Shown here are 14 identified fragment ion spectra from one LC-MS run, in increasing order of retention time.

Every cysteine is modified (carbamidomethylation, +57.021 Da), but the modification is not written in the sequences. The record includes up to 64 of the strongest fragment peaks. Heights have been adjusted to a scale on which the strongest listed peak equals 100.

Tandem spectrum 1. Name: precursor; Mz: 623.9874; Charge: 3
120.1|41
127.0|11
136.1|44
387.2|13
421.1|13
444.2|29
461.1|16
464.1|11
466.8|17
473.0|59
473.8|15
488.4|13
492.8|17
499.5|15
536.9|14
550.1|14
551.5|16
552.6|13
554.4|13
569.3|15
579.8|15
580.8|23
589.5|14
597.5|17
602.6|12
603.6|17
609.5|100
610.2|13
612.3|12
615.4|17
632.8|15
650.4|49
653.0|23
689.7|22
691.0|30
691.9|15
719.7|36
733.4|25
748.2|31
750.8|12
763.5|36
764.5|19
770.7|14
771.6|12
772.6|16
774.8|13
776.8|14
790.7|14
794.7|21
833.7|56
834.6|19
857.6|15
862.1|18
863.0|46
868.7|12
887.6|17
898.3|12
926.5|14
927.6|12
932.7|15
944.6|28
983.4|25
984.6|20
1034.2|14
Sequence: RQYSDLYGPTTGDKIR [fairly high, 90%]
Formula: C81H128N24O27; Calculated monoisotopic mass: 1868.9381 Da; Intensity explained: 26%; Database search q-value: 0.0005; Order not shown by the fragments: Q2-D5, T10-R16
What each peak is: [(136.1, "Imm-Y"), (464.1, "b7++ or y9-H2O++"), (473.0, "y9++"), (554.4, "y10++"), (650.4, "b5"), (763.5, "b6"), (764.5, "b6 13C"), (772.6, "y7-H2O"), (790.7, "y7"), (857.6, "y15++"), (887.6, "y8"), (926.5, "b7"), (944.6, "y9"), (983.4, "b8")]

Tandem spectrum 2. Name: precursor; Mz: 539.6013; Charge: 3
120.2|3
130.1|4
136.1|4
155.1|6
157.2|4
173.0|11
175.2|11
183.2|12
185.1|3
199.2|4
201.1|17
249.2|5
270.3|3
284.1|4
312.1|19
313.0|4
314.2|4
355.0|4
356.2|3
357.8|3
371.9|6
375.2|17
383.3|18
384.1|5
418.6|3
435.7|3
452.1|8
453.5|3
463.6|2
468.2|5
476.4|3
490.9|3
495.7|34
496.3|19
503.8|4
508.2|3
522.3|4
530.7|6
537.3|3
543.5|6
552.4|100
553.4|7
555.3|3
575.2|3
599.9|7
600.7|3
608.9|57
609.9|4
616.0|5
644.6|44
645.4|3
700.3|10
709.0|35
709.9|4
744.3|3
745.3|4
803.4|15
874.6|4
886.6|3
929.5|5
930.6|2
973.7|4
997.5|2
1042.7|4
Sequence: EAEAIISGAREDAER [high, 99%]
Formula: C65H109N21O27; Calculated monoisotopic mass: 1615.7802 Da; Intensity explained: 66%; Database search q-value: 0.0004; Order not shown by the fragments: E1-A2, G8-D12, A13-E14
What each peak is: [(157.2, "y1-H2O"), (173.0, "a2"), (175.2, "y1"), (183.2, "b2-H2O"), (201.1, "b2"), (312.1, "b3-H2O"), (357.8, "b7++"), (375.2, "y3"), (383.3, "b4-H2O"), (384.1, "b4-H2O 13C"), (452.1, "y8++"), (495.7, "y9++"), (552.4, "y10++"), (608.9, "y11++"), (644.6, "y12++"), (700.3, "y13-NH3++ or y13-H2O++"), (709.0, "y13++")]

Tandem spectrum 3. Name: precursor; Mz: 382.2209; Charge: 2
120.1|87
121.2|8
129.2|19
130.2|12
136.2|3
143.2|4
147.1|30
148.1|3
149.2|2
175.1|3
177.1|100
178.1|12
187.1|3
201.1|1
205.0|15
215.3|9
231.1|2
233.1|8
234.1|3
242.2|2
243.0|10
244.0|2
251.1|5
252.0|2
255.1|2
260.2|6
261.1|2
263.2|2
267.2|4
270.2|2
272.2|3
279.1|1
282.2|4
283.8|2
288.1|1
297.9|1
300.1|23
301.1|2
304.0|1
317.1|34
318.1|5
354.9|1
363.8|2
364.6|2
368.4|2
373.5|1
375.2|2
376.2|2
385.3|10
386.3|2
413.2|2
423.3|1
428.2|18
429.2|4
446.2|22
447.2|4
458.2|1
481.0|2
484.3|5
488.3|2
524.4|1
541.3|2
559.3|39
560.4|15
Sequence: GFIEGLK [high, 99%]
Formula: C36H58N8O10; Calculated monoisotopic mass: 762.4276 Da; Intensity explained: 71%; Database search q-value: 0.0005; Order not shown by the fragments: G1-F2
What each peak is: [(120.1, "Imm-F"), (129.2, "y1-H2O"), (147.1, "y1"), (177.1, "a2"), (187.1, "b2-H2O"), (205.0, "b2"), (260.2, "y2"), (300.1, "b3-H2O or y3-NH3"), (317.1, "y3"), (428.2, "y4-H2O"), (446.2, "y4"), (447.2, "b4"), (559.3, "y5"), (560.4, "y5 13C")]

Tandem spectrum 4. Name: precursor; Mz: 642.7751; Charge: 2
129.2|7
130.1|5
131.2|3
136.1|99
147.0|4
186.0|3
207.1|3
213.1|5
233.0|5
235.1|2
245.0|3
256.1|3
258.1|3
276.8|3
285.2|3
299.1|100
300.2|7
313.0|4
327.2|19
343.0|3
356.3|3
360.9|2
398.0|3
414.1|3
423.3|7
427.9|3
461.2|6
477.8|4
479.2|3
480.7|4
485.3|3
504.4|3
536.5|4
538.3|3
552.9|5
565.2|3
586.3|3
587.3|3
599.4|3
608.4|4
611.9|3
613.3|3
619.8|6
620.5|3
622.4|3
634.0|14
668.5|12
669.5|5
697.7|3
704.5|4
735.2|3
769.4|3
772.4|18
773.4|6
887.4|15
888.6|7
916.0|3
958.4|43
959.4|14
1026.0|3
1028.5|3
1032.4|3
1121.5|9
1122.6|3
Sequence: YYADEGYFEK [high, 99%]
Formula: C61H77N11O20; Calculated monoisotopic mass: 1283.5346 Da; Intensity explained: 50%; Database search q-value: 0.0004; Order not shown by the fragments: E5-G6, F8-E9
What each peak is: [(129.2, "y1-H2O"), (147.0, "y1"), (299.1, "a2"), (327.2, "b2"), (423.3, "y3"), (586.3, "y4"), (634.0, "parent-H2O++"), (772.4, "y6"), (773.4, "y6 13C"), (887.4, "y7"), (888.6, "y7 13C"), (958.4, "y8"), (959.4, "y8 13C"), (1121.5, "y9"), (1122.6, "y9 13C")]

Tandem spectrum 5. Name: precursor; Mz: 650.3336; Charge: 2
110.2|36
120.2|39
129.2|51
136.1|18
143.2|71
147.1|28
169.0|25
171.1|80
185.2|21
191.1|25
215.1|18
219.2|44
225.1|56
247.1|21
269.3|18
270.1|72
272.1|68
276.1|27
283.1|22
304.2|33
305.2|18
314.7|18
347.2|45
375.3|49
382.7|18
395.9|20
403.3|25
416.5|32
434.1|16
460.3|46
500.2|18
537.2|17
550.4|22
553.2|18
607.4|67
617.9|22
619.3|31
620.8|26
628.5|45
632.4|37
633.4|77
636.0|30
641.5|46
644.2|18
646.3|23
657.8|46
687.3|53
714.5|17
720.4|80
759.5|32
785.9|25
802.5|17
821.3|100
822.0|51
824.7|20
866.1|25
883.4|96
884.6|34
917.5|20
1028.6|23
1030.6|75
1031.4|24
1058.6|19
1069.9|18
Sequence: GLVFYTNAESAK [high, 99%]
Formula: C59H90N14O19; Calculated monoisotopic mass: 1298.6507 Da; Intensity explained: 30%; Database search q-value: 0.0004; Order not shown by the fragments: G1-L2, N7-A8, S10-A11
What each peak is: [(120.2, "Imm-F"), (136.1, "Imm-Y"), (143.2, "a2"), (147.1, "y1"), (171.1, "b2"), (270.1, "b3"), (305.2, "y3"), (434.1, "y4"), (619.3, "y6"), (641.5, "parent-H2O++"), (720.4, "y7"), (883.4, "y8"), (884.6, "y8 13C"), (1030.6, "y9")]

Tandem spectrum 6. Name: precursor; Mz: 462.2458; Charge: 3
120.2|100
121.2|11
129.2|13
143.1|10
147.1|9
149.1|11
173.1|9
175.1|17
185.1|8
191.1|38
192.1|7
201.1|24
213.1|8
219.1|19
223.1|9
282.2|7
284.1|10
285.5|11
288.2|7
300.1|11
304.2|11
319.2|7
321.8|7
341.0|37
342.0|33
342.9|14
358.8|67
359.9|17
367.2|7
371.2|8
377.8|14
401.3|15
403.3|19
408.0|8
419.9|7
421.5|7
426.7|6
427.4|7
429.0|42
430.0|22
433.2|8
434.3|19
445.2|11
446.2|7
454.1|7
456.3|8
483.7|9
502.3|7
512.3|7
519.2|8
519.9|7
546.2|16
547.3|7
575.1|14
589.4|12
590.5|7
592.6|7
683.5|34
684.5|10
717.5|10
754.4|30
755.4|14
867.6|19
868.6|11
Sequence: FAEAVLAHLEER [high, 99%]
Formula: C62H97N17O19; Calculated monoisotopic mass: 1383.7147 Da; Intensity explained: 43%; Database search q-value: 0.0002; Order not shown by the fragments: F1-A2
What each peak is: [(120.2, "Imm-F"), (175.1, "y1"), (191.1, "a2"), (201.1, "b2-H2O"), (219.1, "b2"), (304.2, "y2"), (377.8, "y6++"), (401.3, "b4-H2O"), (433.2, "y3"), (434.3, "y7++"), (483.7, "y8++"), (519.2, "y9++"), (546.2, "y4"), (547.3, "y4 13C"), (683.5, "y5"), (684.5, "y5 13C"), (754.4, "y6"), (755.4, "y6 13C"), (867.6, "y7"), (868.6, "y7 13C")]

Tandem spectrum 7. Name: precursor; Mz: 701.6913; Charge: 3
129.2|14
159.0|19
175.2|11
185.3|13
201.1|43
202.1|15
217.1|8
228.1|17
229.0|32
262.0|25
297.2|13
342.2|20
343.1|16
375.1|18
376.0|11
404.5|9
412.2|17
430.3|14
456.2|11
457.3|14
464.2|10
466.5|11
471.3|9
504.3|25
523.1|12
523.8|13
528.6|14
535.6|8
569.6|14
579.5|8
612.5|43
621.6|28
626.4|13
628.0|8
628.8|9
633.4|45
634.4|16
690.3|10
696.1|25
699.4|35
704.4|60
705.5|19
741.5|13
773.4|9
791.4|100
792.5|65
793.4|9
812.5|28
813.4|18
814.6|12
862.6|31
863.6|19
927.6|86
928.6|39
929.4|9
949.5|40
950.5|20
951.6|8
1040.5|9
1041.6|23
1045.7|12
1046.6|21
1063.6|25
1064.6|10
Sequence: ADAKAELIDINSASAEELSR [high, 99%]
Formula: C87H147N25O35; Calculated monoisotopic mass: 2102.0491 Da; Intensity explained: 63%; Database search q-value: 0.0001; Order not shown by the fragments: A1-A5, E6-L7, E17-S19
What each peak is: [(175.2, "y1"), (229.0, "b5++"), (457.3, "b5"), (504.3, "y4"), (612.5, "b12-H2O++"), (621.6, "b12++"), (633.4, "y5"), (634.4, "y5 13C"), (696.1, "parent-H2O+++"), (699.4, "b7"), (704.4, "y6"), (705.5, "y6 13C"), (773.4, "y7-H2O"), (791.4, "y7"), (792.5, "y7 13C"), (812.5, "b8"), (813.4, "b8 13C"), (862.6, "y8"), (863.6, "y8 13C"), (927.6, "b9"), (928.6, "b9 13C"), (949.5, "y9"), (950.5, "y9 13C"), (1046.6, "y10-NH3"), (1063.6, "y10"), (1064.6, "y10 13C")]

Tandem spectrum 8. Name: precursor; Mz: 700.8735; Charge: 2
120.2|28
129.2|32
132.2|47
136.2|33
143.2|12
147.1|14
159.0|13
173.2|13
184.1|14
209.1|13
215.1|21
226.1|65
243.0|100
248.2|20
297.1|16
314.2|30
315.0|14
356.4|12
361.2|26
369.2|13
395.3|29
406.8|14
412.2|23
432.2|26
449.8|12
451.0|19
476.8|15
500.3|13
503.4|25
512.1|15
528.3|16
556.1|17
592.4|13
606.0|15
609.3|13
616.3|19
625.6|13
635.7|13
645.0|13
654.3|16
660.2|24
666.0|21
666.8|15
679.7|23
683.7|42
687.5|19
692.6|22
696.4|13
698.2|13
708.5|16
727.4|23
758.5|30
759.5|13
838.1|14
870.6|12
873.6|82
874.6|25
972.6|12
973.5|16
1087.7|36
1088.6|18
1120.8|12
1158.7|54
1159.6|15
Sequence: NQADVDAALAALTK [high, 99%]
Formula: C59H101N17O22; Calculated monoisotopic mass: 1399.7307 Da; Intensity explained: 51%; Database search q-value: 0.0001; Order not shown by the fragments: N1-Q2, A8-L9
What each peak is: [(129.2, "y1-H2O"), (147.1, "y1"), (215.1, "a2"), (226.1, "b2-NH3"), (243.0, "b2"), (248.2, "y2"), (297.1, "b3-NH3"), (314.2, "b3"), (361.2, "y3"), (412.2, "b4-NH3"), (432.2, "y4"), (500.3, "a5"), (503.4, "y5"), (528.3, "b5"), (687.5, "y7"), (696.4, "b7-H2O"), (758.5, "y8"), (759.5, "y8 13C"), (873.6, "y9"), (874.6, "y9 13C"), (972.6, "y10"), (1087.7, "y11"), (1088.6, "y11 13C"), (1158.7, "y12"), (1159.6, "y12 13C")]

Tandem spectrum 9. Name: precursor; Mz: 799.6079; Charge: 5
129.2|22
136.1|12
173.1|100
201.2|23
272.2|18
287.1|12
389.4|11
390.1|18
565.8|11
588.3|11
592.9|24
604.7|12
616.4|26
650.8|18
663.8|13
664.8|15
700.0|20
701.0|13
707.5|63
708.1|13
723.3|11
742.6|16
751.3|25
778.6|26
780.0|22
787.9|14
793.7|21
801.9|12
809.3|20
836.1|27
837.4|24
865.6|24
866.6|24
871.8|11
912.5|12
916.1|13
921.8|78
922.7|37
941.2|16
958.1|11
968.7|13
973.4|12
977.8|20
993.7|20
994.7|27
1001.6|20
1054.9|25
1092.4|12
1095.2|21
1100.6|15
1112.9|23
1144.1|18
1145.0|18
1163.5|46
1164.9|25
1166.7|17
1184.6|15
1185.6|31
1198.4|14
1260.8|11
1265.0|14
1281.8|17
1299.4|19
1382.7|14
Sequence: TVAVYSDADRDAVHVAMADEAVHIGPAPAAQSYLLIEK [fairly high, 90%]
Formula: C176H277N47O57S; Calculated monoisotopic mass: 3992.9942 Da; Intensity explained: 34%; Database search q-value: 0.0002; Order not shown by the fragments: T1-V2, V4-V15, M17-D19, E20-V22, H23-A27, P28-A29, Y33-L35, I36-K38
What each peak is: [(129.2, "y1-H2O"), (136.1, "Imm-Y"), (173.1, "a2"), (201.2, "b2"), (272.2, "b3"), (389.4, "y3"), (390.1, "y6++"), (778.6, "y6"), (836.1, "b16++"), (865.6, "y7"), (921.8, "b27+++"), (977.8, "b29+++"), (993.7, "y8"), (994.7, "b19++"), (1144.1, "b22++"), (1198.4, "y23++")]

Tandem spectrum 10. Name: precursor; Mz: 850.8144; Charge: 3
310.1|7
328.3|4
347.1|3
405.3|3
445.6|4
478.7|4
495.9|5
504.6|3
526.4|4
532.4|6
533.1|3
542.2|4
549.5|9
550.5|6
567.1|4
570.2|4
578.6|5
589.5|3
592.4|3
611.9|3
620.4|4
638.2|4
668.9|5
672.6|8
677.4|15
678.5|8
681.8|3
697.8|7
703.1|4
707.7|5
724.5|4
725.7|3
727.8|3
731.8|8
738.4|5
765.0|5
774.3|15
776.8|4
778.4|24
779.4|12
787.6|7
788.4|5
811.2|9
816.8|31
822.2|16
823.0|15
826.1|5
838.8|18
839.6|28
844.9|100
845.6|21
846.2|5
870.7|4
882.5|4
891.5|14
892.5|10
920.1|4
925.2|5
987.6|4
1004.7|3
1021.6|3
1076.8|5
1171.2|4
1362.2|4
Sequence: LTIVVGSVHAPSSINAILTGASVSTR [fairly high, 90%]
Formula: C111H192N32O36; Calculated monoisotopic mass: 2549.4177 Da; Intensity explained: 42%; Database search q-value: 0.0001; Order not shown by the fragments: L1-I3, G6-A10, P11-N15, S22-R26
What each peak is: [(328.3, "b3"), (526.4, "b5"), (549.5, "y5"), (620.4, "y6"), (672.6, "b14-H2O++"), (677.4, "y7"), (678.5, "y7 13C"), (738.4, "b15++"), (774.3, "b16++"), (778.4, "y8"), (779.4, "y8 13C"), (787.6, "y16++"), (844.9, "parent-H2O+++"), (891.5, "y9 or y18++"), (987.6, "y10-NH3"), (1004.7, "y10")]

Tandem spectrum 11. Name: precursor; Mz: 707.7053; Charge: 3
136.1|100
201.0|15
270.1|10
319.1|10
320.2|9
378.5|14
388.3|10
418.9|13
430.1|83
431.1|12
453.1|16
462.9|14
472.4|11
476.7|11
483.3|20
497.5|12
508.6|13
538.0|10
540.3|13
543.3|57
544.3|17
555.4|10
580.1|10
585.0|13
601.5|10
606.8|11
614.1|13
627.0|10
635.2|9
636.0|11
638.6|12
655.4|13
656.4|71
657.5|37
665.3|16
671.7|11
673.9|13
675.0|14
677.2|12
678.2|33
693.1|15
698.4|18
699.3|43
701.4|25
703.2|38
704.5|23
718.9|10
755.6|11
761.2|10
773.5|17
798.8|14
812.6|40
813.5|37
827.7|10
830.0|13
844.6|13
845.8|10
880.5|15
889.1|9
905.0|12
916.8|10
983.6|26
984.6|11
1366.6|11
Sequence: QIAQAADDLGYYGVLLPTGR [fairly high, 90%]
Formula: C95H149N25O30; Calculated monoisotopic mass: 2120.0902 Da; Intensity explained: 45%; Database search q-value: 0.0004; Order not shown by the fragments: Q1-A3, Q4-D7, D8-G10, P17-R20
What each peak is: [(136.1, "Imm-Y"), (378.5, "y7++"), (430.1, "y4"), (431.1, "y4 13C"), (483.3, "b10-H2O++"), (543.3, "y5"), (544.3, "y5 13C"), (656.4, "y6"), (657.5, "y6 13C"), (675.0, "b13-H2O++"), (698.4, "b7"), (755.6, "y7"), (812.6, "y8"), (905.0, "y17++"), (983.6, "b10"), (984.6, "b10 13C"), (1366.6, "b13")]

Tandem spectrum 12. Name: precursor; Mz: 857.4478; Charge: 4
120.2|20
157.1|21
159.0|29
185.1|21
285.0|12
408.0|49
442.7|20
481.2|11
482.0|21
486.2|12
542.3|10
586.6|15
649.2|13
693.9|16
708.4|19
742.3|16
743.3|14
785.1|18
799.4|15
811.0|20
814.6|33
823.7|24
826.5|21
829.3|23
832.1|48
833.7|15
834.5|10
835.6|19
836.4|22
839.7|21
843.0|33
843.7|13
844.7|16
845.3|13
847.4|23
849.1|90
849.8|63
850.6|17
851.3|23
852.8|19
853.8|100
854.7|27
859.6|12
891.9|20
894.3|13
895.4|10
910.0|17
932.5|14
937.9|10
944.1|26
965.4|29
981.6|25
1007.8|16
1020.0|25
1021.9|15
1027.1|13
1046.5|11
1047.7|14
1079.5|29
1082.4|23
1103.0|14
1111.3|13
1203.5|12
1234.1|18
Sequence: AIWDITGKGNDVDIVFEHPGEATFPVSTLVAK [fairly high, 90%]
Formula: C157H240N38O48; Calculated monoisotopic mass: 3425.7507 Da; Intensity explained: 24%; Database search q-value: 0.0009; Order not shown by the fragments: A1-I2, W3-D4, I5-T6, G7-G9, N10-D11, F16-T23, P25-K32
What each peak is: [(120.2, "Imm-F"), (157.1, "a2"), (159.0, "Imm-W"), (185.1, "b2"), (408.0, "y8++"), (481.2, "y9++"), (486.2, "b4"), (586.6, "b11++"), (799.4, "b15++"), (814.6, "y8"), (829.3, "y23+++"), (910.0, "y26+++"), (965.4, "y18++"), (1021.9, "y19++"), (1079.5, "y20++")]

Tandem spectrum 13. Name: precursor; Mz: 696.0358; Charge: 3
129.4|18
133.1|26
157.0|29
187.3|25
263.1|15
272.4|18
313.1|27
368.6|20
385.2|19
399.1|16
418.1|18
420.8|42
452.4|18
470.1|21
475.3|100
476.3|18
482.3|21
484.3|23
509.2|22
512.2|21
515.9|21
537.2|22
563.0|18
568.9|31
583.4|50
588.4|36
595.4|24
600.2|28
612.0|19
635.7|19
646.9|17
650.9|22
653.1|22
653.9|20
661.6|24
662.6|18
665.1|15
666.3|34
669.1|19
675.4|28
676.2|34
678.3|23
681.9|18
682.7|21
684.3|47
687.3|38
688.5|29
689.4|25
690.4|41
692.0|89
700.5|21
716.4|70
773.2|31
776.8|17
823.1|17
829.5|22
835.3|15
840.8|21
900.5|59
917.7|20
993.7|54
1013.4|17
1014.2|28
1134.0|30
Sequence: LWDDGLSASQIALQIGGVSR [fairly high, 90%]
Formula: C91H148N26O30; Calculated monoisotopic mass: 2085.0855 Da; Intensity explained: 26%; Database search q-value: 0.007; Order not shown by the fragments: L1-L6, S7-Q10, G17-R20
What each peak is: [(157.0, "y1-H2O"), (418.1, "y4"), (475.3, "y5"), (476.3, "y5 13C"), (512.2, "b4-H2O"), (537.2, "b10++"), (588.4, "y6"), (690.4, "parent-H2O+++"), (700.5, "b6"), (716.4, "y7"), (829.5, "y8"), (835.3, "b16++"), (900.5, "y9")]

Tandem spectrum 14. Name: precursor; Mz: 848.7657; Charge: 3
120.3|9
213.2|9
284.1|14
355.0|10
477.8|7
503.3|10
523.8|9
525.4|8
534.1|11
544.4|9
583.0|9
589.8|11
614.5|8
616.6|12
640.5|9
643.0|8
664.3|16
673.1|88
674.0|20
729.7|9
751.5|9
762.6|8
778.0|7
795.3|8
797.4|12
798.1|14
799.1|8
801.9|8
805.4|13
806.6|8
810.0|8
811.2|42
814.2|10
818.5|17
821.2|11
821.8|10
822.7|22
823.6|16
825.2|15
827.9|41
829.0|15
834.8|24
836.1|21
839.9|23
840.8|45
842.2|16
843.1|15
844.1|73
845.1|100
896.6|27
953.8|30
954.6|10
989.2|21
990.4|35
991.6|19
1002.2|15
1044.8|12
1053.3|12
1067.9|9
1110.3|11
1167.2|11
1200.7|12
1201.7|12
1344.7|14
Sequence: DRLFETLDPLPGEAMQDLSLGAR [fairly high, 90%]
Formula: C110H178N30O37S; Calculated monoisotopic mass: 2543.2690 Da; Intensity explained: 18%; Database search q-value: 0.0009; Order not shown by the fragments: D1-P9, P11-D17, S19-R23
What each peak is: [(120.3, "Imm-F"), (503.3, "y5"), (544.4, "b9++"), (616.6, "y6"), (640.5, "b11-H2O++"), (673.1, "y13++"), (729.7, "y14++"), (990.4, "y9 or b8"), (1200.7, "b10"), (1344.7, "y13")]

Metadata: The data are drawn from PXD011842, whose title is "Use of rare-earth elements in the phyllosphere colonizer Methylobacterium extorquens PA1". Sample species: Methylorubrum extorquens PA1. Enzyme used for proteolysis: trypsin. MS/MS on Orbitrap Fusion, fragmentation by HCD. Expect fragment mass errors of up to 0.5 m/z.